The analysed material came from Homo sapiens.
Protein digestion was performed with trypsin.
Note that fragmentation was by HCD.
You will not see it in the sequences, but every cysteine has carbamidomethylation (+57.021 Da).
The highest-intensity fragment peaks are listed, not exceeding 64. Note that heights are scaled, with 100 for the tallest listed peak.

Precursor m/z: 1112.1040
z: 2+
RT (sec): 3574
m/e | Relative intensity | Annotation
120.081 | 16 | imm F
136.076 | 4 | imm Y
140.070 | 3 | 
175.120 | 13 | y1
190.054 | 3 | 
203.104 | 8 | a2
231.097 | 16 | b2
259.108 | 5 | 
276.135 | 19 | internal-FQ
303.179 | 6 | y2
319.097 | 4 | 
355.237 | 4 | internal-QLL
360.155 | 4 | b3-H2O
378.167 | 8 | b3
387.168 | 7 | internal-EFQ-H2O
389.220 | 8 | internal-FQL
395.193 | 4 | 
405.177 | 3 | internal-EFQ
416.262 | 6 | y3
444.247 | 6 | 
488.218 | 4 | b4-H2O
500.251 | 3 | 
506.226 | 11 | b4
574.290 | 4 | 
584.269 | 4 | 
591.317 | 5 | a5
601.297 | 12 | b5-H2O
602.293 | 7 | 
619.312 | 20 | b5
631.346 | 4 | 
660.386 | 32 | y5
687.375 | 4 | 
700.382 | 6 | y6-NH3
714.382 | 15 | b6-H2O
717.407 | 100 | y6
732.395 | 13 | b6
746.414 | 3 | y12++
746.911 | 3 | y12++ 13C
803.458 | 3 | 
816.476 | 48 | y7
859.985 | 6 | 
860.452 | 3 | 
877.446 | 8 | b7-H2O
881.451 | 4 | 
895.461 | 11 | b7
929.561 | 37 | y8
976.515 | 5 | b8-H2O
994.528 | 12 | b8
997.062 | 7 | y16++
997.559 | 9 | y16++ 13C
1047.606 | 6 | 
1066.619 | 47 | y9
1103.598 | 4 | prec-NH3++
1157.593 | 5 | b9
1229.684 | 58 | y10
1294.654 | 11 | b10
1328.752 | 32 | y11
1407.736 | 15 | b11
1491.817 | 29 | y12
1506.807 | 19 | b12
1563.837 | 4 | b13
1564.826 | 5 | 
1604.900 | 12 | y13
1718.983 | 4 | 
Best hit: TEFQLLYVYHLVGPFLQR
P(correct): 0.99
Molecular formula: C108H159N25O26
Theoretical neutral mass: 2222.1888 Da
Source protein: Mediator of RNA polymerase II transcription subunit 23 (MED23, Q9ULK4)
Protein positions: 1241-1258